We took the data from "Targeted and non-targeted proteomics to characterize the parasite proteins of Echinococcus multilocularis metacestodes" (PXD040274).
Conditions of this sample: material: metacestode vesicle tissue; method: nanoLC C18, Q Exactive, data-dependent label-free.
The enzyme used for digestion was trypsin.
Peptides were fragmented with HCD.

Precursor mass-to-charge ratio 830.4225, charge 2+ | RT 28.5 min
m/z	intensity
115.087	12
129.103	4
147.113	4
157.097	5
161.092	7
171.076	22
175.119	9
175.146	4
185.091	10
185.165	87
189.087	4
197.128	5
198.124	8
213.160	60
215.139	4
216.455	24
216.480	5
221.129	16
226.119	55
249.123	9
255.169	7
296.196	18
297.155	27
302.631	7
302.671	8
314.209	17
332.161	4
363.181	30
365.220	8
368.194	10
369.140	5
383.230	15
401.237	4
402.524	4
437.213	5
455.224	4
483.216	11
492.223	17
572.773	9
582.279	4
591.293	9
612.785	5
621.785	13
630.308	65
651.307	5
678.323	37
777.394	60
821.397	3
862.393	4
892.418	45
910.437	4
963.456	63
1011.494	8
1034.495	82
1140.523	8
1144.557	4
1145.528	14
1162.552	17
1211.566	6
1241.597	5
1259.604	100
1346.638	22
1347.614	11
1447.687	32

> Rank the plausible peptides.
VITSPQAADVSVEGMR
Match confidence: secure

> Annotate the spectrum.
157.10 [internal SP-CO] | 161.09 [internal TS-CO] | 171.08 [internal TS-H2O] | 175.12 [y1] | 185.09 [internal SP] | 185.17 [a2] | 189.09 [internal TS] | 197.13 [internal IT-H2O] | 198.12 [internal PQ-CO] | 213.16 [b2] | 215.14 [internal IT] | 226.12 [internal PQ] | 296.20 [b3-H2O] | 297.16 [internal PQA] | 314.21 [b3] | 363.18 [y3] | 368.19 [internal PQAA] | 383.23 [b4-H2O] | 401.24 [b4] | 483.22 [internal PQAAD] | 492.22 [y4] | 572.77 [y11-H2O(2+)] | 591.29 [y5] | 630.31 [y12(2+)] | 678.32 [y6] | 777.39 [y7] | 892.42 [y8] | 963.46 [y9] | 1034.50 [y10] | 1145.53 [y11-NH3] | 1162.55 [y11] | 1241.60 [y12-H2O] | 1259.60 [y12] | 1346.64 [y13] | 1447.69 [y14]

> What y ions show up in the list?
y1, y3, y4, y5, y6, y7, y8, y9, y10, y11, y12, y13 and y14.

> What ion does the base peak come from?
m/z 1259.604 is y12: the last 12 residues (PQAADVSVEGMR), charge 1+.

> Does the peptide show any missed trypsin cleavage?
No, none.

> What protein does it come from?
2 amino 3 ketobutyrate coenzyme A ligase (EmuJ_000107200, A0A087VY86), residues 50 to 65.